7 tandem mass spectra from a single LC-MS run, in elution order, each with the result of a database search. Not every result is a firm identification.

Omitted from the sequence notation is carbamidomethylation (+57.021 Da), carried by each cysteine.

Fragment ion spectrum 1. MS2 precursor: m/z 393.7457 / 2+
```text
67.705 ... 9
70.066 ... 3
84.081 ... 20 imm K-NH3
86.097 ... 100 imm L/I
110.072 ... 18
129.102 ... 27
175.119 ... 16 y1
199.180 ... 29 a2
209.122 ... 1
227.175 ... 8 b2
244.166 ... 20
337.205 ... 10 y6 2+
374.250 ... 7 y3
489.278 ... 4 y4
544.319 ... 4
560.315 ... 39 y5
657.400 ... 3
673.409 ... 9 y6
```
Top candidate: ILADAKR (80%); or IIADAKR (15%)

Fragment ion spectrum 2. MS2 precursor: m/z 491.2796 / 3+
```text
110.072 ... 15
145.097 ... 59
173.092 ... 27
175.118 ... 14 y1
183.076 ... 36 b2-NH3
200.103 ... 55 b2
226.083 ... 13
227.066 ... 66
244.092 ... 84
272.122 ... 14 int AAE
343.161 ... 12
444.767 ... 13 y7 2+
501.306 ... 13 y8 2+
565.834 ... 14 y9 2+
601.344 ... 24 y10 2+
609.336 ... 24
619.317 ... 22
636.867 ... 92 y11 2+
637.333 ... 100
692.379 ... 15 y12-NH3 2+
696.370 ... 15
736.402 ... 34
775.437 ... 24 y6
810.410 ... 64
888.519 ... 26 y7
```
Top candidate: AQAAEIIEQSKKR (99%)
Modifications: none
Formula: C62H110N20O21
Explained intensity: 39%
Protein match: ATP synthase subunit b (atpF, Q88BX0)
Protein positions: 70-82

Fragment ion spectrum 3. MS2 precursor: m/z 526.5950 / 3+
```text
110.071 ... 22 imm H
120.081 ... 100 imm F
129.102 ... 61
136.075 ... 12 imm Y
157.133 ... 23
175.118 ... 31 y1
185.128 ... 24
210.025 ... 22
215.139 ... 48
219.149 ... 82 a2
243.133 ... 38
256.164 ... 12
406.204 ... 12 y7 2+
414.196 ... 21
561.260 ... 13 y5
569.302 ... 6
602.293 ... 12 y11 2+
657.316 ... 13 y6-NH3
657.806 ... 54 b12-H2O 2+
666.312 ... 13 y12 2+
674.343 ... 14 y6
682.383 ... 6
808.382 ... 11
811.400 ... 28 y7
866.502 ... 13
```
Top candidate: FVQGTAYHIDEAAR (90%)
Modifications: none
Formula: C70H104N20O22
Explained intensity: 59%
Protein match: Pyridine nucleotide-disulphide oxidoreductase family protein (PP_2867, Q88IY2)
Protein positions: 72-85

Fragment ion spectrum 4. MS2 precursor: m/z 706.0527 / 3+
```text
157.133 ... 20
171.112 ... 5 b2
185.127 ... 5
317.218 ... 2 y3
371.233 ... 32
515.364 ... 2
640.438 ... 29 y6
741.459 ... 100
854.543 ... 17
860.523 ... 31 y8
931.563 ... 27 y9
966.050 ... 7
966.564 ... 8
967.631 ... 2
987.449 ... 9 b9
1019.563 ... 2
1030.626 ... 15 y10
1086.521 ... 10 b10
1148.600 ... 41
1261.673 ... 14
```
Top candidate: GIEEQMKNGVVAGYPLIGLK (45%); or GIEEQMKNGVVAGYPLLGLK (45%)
Probable co-eluting peptide: AISIALHGNAAEILPELVKR [z=3] - 185.127 b2 | 515.364 y4 | 741.459 y6 | 854.543 y7 | 967.631 y8 | 1019.563 b11 | 1148.600 b12

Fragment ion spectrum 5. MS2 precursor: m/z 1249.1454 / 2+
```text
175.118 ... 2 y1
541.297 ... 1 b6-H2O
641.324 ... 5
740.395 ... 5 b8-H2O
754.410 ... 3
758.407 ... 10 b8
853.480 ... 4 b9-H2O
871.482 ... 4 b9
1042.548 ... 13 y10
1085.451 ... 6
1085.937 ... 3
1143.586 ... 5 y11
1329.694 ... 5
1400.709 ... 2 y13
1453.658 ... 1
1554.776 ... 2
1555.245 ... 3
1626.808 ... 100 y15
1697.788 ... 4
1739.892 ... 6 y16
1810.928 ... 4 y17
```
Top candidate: VTVTSAQAIPEAWTPGSAAEELLR (90%)
Modifications: none
Formula: C110H177N29O37
Explained intensity: 82%
Protein match: Short-chain dehydrogenase (PP_0738, Q88PW0)
Protein positions: 185-208

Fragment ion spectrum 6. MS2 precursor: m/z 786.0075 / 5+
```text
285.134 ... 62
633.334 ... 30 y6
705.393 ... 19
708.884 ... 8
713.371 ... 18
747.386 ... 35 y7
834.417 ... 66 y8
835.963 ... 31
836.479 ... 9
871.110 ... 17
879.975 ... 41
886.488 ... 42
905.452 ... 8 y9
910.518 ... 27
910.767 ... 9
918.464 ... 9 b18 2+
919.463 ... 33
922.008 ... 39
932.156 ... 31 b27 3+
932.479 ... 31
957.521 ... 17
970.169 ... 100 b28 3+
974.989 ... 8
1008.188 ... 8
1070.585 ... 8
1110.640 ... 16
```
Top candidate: KGSGVVTAADIQLDHDVEIVNPDHVIANLASNGALNMK (60%)

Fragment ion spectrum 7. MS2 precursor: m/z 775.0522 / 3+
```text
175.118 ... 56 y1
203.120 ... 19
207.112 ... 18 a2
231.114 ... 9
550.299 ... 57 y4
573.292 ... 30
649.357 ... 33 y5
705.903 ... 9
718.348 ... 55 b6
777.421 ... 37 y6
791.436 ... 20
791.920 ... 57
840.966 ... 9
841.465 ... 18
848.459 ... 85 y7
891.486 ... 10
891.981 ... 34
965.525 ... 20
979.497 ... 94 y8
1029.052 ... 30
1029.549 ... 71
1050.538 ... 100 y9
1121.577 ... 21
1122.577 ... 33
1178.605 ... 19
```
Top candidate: AYQQQVIENAQAMAQVFIDR (90%)
Modifications: none
Formula: C101H159N29O32S
Explained intensity: 57%
Protein match: Serine hydroxymethyltransferase 1 (glyA1, Q88R12)
Protein positions: 286-305

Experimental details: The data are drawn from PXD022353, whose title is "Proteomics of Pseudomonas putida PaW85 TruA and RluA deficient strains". The biological source of the sample is Pseudomonas putida KT2440. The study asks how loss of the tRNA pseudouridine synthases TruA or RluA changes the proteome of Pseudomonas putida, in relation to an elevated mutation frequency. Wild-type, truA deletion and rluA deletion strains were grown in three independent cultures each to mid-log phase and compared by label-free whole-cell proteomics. Experimental condition: strain: PaW85 (KT2440 isogenic); material: whole cells; genotype: truA deletion; medium: M9 glucose + casamino acids; time: mid-log phase. Proteolysis was carried out with trypsin. The instrument in this experiment was LTQ Orbitrap XL.